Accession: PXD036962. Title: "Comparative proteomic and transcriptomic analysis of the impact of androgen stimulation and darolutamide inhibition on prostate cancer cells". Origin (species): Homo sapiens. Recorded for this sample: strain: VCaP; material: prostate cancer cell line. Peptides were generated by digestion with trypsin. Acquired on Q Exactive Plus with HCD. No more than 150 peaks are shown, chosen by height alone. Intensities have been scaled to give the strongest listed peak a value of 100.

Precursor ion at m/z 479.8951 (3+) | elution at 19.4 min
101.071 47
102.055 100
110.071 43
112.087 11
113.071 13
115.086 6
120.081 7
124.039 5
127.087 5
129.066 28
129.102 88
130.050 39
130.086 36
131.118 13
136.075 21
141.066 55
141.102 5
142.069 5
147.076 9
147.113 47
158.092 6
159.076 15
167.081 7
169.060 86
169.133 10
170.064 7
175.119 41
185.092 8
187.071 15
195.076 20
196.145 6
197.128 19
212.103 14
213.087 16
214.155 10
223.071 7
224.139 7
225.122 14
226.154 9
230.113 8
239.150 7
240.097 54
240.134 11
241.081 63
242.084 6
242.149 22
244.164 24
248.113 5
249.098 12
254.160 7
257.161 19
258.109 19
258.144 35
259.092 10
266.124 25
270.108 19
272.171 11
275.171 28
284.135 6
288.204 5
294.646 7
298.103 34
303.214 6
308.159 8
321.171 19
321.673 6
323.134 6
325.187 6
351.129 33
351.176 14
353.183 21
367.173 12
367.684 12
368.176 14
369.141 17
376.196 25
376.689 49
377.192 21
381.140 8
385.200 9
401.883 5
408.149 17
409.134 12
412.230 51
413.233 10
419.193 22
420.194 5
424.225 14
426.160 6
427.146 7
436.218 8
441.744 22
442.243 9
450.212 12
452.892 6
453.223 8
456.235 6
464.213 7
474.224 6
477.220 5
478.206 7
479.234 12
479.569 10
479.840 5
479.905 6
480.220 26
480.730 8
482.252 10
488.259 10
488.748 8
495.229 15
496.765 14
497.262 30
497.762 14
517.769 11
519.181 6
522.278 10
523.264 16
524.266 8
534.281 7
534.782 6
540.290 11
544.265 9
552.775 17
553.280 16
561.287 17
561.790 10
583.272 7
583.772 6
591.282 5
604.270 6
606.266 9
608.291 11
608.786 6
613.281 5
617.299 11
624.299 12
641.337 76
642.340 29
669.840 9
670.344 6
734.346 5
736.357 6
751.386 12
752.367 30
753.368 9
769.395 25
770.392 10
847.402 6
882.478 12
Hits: none found
Precursor neutral mass: 1436.663 Da